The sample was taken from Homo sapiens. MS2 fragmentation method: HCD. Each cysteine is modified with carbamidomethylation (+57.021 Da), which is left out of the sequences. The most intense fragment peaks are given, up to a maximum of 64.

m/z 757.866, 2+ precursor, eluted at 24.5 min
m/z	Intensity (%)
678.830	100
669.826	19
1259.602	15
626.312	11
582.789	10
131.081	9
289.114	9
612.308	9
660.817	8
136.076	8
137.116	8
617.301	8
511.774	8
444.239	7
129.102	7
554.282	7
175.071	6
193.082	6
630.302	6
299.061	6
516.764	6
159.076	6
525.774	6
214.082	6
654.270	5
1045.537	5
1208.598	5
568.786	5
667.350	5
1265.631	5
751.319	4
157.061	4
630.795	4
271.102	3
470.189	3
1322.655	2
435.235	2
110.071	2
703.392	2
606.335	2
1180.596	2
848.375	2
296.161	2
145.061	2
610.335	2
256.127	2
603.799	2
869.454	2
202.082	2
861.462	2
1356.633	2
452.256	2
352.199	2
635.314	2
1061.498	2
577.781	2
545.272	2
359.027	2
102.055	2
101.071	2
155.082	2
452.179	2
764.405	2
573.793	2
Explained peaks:
193.082 y2 +SS
470.189 y5 +YGG
654.270 y7 +PS
751.319 y8 +P
848.375 y9 +P
1061.498 y11 +RG
1259.602 y13 +PT
630.302 y13^2+
1356.633 y14 +P
678.830 y14^2+
159.076 b2 +SA
256.127 b3 +P
610.335 b6 +PTR
667.350 b7 +G
764.405 b8 +P
861.462 b9 +P
1045.537 b11 +PS
1208.598 b12 +Y
1265.631 b13 +G
1322.655 b14 +G
175.071 y2-H2O
289.114 y4-H2O
452.179 y5-H2O
669.826 y14-H2O^2+
131.081 a2
145.061 internal GS
155.082 internal GP
202.082 internal GGS
296.161 internal PPT
606.335 internal PPTRGP
136.076 imm(Y)
Proposed sequence: SAPPTRGPPPSYGGSS (prob. 99%)
Mods: none
Formula: C65H99N19O23
Matched intensity: 62%
Cleavages seen: 11 of 15
From protein: RNA-binding motif protein, X chromosome (RBMX, P38159)
Residues: 293-308
Precursor neutral mass: 1513.717 Da
Order taken from the database: S1-A2, P4-T5, P10-S11